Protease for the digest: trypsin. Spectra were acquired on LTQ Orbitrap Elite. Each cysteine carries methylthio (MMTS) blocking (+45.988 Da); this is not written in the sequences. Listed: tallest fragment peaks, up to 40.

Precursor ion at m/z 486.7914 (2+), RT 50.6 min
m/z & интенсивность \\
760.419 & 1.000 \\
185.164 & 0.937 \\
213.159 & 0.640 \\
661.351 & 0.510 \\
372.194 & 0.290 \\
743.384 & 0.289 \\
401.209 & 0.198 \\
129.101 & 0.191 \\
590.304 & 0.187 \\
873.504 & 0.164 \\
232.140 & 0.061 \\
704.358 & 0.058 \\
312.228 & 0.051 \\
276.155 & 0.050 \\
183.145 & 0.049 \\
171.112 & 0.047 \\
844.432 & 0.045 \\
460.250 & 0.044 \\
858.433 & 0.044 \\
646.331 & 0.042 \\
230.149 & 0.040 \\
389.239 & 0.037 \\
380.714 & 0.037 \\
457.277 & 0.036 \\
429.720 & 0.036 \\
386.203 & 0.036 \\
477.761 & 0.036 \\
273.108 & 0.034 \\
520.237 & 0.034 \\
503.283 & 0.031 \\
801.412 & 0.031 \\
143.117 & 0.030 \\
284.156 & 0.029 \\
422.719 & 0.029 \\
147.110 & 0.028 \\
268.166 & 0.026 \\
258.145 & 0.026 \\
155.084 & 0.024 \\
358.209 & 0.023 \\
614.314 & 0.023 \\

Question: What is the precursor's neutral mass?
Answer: The expression (m/z − 1.00728) × 2 evaluates to 971.568 Da.

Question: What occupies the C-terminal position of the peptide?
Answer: K, that is, lysine.

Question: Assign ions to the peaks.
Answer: 276.155 is y2+ +EK | 389.239 is y3+ +I | 503.283 is y4+ +N | 661.351 is y6+ +AS | 760.419 is y7+ +V | 380.714 is y7++ | 873.504 is y8+ +L | 213.159 is b2+ +VL | 312.228 is b3+ +V | 129.101 is y1-H2O+ | 258.145 is y2-H2O+ | 185.164 is a2+ | 143.117 is internal VA-CO | 171.112 is internal VA | 386.203 is internal ASNI

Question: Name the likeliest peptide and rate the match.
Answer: {"VLVASNIEK": "99%"}

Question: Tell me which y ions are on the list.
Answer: y2, y3, y4, y6, y7 and y8.

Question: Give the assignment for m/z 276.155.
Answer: The ion y2+ accounts for m/z 276.155: the last 2 residues (EK), charge 1+.